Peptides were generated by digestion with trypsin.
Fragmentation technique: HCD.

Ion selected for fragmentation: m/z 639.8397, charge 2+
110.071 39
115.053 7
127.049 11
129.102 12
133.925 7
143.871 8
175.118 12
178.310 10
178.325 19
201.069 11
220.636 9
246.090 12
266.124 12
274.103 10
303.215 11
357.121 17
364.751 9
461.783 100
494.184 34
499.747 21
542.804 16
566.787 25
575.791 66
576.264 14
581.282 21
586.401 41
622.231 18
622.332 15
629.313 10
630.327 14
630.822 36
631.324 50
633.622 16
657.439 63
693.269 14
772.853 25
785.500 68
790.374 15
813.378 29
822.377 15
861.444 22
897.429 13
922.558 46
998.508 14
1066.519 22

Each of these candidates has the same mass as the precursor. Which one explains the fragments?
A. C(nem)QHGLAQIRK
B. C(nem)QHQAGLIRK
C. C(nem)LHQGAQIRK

B, peptide C(nem)QHQAGLIRK. In terms of matched b and y ions, the counts are 7 for A, 11 for B and 2 for C.

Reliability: 99%
Peak annotations:
303.215: y2 +RK
586.401: y5 +GLI
657.439: y6 +A
785.500: y7 +Q
922.558: y8 +H
461.783: y8^2+
357.121: b2 +C(nem)Q
494.184: b3 +H
622.231: b4 +Q
693.269: b5 +A
566.787: b9^2+
129.102: y1-H2O
201.069: a1
631.324: precursor-NH3^2+
266.124: int(QH)
110.071: immonium H